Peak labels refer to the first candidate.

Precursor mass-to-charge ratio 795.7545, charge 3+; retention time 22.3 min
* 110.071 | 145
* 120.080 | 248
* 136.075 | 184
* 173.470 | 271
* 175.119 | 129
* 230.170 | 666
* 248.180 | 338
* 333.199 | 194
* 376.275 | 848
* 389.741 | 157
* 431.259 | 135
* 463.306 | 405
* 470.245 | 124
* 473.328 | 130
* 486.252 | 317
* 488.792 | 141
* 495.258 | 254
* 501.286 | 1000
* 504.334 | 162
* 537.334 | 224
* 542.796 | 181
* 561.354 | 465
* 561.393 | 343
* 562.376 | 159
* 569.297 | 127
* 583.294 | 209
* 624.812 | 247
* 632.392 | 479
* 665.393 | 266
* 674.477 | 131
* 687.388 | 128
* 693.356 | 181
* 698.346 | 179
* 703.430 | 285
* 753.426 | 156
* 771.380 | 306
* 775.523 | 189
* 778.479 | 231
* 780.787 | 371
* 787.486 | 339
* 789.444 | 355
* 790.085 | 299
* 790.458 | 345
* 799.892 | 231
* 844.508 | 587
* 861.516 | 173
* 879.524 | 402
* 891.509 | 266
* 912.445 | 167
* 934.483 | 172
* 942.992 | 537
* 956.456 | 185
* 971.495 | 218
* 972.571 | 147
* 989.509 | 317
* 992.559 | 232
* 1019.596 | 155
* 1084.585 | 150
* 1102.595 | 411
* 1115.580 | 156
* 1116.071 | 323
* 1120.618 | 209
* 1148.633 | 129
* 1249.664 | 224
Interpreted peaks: 110.07 Imm-H, 120.08 Imm-F, 230.17 cleaved tag, 376.28 y1, 463.31 y2, 470.25 b6^2, 501.29 b3, 562.38 y3, 583.29 b8^2, 624.81 b9-H2O^2, 698.35 b10-H2O^2, 771.38 b11^2, 787.49 y5, 790.09 p-NH3^3, 799.89 b12^2, 844.51 y6, 912.45 b14^2, 934.48 y14-NH3^2, 942.99 y14^2, 972.57 y7
What it could be:
* (tmt)-VGDPFH(cam)PETFQGPQVSK(tmt) | 70%
Observed mass: 2384.242 Da

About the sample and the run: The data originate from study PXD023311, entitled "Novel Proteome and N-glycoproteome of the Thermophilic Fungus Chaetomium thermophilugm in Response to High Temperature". The biological material was derived from Thermochaetoides thermophila. Sample conditions: strain: CGMCC 3.17990; material: mycelium; medium: CCM medium; time: 3 days growth; temperature: 30, 50 and 55 °C mixed in one TMT set; fraction: 3. The enzyme used for digestion was trypsin. Data were collected with HCD fragmentation on Q Exactive Plus.